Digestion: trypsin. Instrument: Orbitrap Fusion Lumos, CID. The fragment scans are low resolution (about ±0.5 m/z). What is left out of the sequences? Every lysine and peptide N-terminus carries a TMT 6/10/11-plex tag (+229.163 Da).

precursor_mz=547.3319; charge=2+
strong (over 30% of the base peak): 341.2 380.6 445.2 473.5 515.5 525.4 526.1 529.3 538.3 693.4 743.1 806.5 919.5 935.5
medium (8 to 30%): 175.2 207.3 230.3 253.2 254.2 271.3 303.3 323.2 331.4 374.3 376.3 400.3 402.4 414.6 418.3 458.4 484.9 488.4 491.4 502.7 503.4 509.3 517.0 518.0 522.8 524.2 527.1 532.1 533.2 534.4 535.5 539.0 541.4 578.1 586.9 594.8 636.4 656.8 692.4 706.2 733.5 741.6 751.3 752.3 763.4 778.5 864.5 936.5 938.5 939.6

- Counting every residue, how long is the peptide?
  8 residues.

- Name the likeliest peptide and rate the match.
  TAAYGLLR
Conf.: 99%

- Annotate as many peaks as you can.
  y1 = 175.2 | y4 = 458.4 | y6 = 692.4 | y7 = 763.4 | b2 = 402.4 | b3 = 473.5 | b4 = 636.4 | b5 = 693.4 | b6 = 806.5 | b7 = 919.5 | a2 = 374.3 | a3 = 445.2 | a6 = 778.5 | precursor-H2O^2+ = 538.3

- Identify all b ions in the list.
  b2, b3, b4, b5, b6 and b7.